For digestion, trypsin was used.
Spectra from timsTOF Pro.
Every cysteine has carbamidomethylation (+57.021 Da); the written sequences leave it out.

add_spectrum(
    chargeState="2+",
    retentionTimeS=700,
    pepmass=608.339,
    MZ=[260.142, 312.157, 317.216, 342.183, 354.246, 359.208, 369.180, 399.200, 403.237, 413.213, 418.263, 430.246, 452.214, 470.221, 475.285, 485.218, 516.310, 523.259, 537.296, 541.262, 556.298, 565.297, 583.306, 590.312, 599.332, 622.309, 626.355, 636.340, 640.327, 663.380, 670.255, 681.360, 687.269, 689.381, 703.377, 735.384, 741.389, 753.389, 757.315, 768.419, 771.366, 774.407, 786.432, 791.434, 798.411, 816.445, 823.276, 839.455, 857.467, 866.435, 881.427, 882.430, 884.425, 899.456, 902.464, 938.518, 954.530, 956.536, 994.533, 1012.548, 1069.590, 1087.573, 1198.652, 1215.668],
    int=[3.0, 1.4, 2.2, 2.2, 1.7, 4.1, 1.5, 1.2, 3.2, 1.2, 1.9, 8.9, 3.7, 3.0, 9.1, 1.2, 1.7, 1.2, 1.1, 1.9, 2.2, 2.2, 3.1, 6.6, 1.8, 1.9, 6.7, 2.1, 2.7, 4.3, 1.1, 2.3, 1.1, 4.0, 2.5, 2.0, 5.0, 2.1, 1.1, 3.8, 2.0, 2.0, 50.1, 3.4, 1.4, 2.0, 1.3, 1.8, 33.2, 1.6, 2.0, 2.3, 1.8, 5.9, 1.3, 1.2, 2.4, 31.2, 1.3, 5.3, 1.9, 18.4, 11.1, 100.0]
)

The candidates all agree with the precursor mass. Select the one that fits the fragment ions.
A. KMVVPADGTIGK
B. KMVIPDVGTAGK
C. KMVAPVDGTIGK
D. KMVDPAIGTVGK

C, i.e. KMVAPVDGTIGK.

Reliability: near certain
Fragment ions:
1215.67 → prec
786.43 → y8
857.47 → y9
956.54 → y10
1087.57 → y11
475.29 → y5
430.25 → b4
590.31 → y6
899.46 → b9
1012.55 → b10
741.39 → b7
359.21 → b3
689.38 → y7
768.42 → y8-H2O
583.31 → int. PVDGTI
470.22 → int. PVDGT
260.14 → b2
882.43 → b9-NH3
317.22 → y3
342.18 → b3-NH3
418.26 → y4
839.46 → y9-H2O
599.33 → prec-H2O²⁺
798.41 → b8
994.53 → b10-H2O
413.21 → b4-NH3
938.52 → y10-H2O